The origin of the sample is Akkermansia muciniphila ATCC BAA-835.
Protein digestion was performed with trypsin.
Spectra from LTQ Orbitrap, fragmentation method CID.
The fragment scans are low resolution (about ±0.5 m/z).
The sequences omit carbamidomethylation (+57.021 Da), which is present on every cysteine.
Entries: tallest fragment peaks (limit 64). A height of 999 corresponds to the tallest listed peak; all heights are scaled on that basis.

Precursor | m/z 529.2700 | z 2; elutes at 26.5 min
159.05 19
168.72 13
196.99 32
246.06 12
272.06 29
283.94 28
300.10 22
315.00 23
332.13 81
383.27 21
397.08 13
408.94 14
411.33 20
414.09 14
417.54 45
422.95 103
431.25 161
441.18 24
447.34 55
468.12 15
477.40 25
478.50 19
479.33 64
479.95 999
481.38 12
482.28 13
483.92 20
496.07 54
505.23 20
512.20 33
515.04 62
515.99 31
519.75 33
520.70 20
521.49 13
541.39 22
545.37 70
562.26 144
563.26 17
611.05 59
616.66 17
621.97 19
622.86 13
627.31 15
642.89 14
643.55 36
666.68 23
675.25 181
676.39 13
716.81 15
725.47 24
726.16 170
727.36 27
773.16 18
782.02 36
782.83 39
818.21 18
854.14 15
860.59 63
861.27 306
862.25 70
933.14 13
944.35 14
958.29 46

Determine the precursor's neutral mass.
In daltons, 1056.525, from (m/z − 1.00728) × 2.

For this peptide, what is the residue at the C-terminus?
Lysine, symbol K.

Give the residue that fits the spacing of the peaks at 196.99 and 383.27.
The gap comes to 186.28. The residue that fits is tryptophan (W), residue mass 186.08.

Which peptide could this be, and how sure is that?
VPWIDDQGK, confident

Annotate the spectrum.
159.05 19 none
168.72 13 none
196.99 32 b2
246.06 12 none
272.06 29 none
283.94 28 none
300.10 22 none
315.00 23 y3-NH3
332.13 81 y3
383.27 21 b3
397.08 13 none
408.94 14 none
411.33 20 none
414.09 14 none
417.54 45 none
422.95 103 none
431.25 161 y7++
441.18 24 none
447.34 55 none
468.12 15 none
477.40 25 none
478.50 19 none
479.33 64 none
479.95 999 y8++
481.38 12 none
482.28 13 none
483.92 20 none
496.07 54 b4
505.23 20 none
512.20 33 none
515.04 62 none
515.99 31 none
519.75 33 none
520.70 20 none
521.49 13 none
541.39 22 none
545.37 70 none
562.26 144 y5
563.26 17 y5 13C
611.05 59 b5
616.66 17 none
621.97 19 none
622.86 13 none
627.31 15 none
642.89 14 none
643.55 36 none
666.68 23 none
675.25 181 y6
676.39 13 y6 13C
716.81 15 none
725.47 24 none
726.16 170 b6
727.36 27 none
773.16 18 none
782.02 36 none
782.83 39 none
818.21 18 none
854.14 15 none
860.59 63 none
861.27 306 y7
862.25 70 y7 13C
933.14 13 none
944.35 14 none
958.29 46 y8

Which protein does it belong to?
Glutamate dehydrogenase (Amuc_2051, B2UP90), residues 64 to 72.

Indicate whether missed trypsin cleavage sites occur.
No, none.

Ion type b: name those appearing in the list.
b2, b3, b4, b5 and b6.

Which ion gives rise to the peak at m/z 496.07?
For m/z 496.07, the assignment is b4: the first 4 residues (VPWI), charge 1+.